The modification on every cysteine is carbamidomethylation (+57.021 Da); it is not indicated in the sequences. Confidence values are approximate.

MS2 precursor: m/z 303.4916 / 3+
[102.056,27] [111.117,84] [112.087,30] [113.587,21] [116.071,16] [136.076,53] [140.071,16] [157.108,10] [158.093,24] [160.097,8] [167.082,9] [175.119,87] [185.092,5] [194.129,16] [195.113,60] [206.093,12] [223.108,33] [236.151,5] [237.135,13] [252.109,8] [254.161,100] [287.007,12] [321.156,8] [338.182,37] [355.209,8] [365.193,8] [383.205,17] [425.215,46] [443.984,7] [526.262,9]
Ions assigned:
y_1 175.119
y_2 338.182
y_3 425.215
y_4 526.262
b_2 254.161
b_3 383.205
y_1-H2O 157.108
y_1-NH3 158.093
y_2-NH3 321.156
b_2-H2O 236.151
b_2-NH3 237.135
b_3-H2O 365.193
a_3 355.209
immonium E 102.056
immonium R-NH3 112.087
immonium Y 136.076
Peptide matches: {"RPETSYR": "99%"}
Modifications: none | Calculated mass: 907.4512 Da | Share of listed intensity explained: 61% | Backbone bonds with an ion: 5 of 6 | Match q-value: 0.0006 | Protein: Tenascin (Tnc, Q80YX1) | Organism: Mus musculus | Observed mass: 907.453 Da | Order not shown by the fragments: R1-P2

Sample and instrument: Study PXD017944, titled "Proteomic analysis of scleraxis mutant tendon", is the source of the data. The analysed material came from Mus musculus. The enzyme used for digestion was trypsin. Mass spectrometer used: Q Exactive.